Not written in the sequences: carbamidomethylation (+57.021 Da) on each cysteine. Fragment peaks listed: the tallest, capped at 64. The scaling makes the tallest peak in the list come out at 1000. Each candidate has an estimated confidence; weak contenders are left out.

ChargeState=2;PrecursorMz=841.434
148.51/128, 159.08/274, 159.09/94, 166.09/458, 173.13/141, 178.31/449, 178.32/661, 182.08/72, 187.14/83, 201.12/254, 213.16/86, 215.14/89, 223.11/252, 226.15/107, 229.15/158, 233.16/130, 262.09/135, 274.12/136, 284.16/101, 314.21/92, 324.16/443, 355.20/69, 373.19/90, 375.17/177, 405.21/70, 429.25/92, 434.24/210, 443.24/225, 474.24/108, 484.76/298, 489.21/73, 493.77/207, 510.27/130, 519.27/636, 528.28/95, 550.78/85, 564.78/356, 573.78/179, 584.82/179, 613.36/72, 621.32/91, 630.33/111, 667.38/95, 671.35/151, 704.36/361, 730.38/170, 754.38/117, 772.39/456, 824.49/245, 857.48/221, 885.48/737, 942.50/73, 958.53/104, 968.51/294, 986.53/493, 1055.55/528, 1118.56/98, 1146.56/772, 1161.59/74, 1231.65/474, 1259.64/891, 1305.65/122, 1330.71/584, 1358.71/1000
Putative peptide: NLRESATITCLVTGF, 99%
Formula: C72H120N20O24S | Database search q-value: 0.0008 | Precursor neutral mass: 1680.853 Da | Order not shown by the fragments: N1-A6
Marked peaks: 1358.71 b12 | 1259.64 b11 | 1146.56 b10 | 885.48 b8 | 1330.71 a12 | 986.53 b9 | 1231.65 a11 | 166.09 y1 | 772.39 b7 | 324.16 y3 | 564.78 b10-H2O++ | 484.76 b9-H2O++ | 968.51 b9-H2O | 159.08 int. SA | 201.12 int. VT | 223.11 y2 | 443.24 b8++ | 857.48 a8 | 434.24 b8-H2O++ | 493.77 b9++ | 573.78 b10++ | 375.17 int. ITC | 730.38 b13++ | 671.35 b6 | 173.13 int. VT-CO | 274.12 int. CL | 262.09 int. TC | 754.38 b7-H2O | 630.33 b11++ | 474.24 int. TCLV | 958.53 a9 | 1118.56 a10 | 314.21 int. LVT | 621.32 b11-H2O++ | 373.19 int. CLV | 215.14 int. TI | 213.16 int. LV | 187.14 int. TI-CO | 405.21 y4-H2O

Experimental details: The sample derives from Homo sapiens. The sample: method: Orbitrap Fusion Lumos, chymotrypsin digest, EThcD. Protease: chymotrypsin. Which fragmentation method? HCD.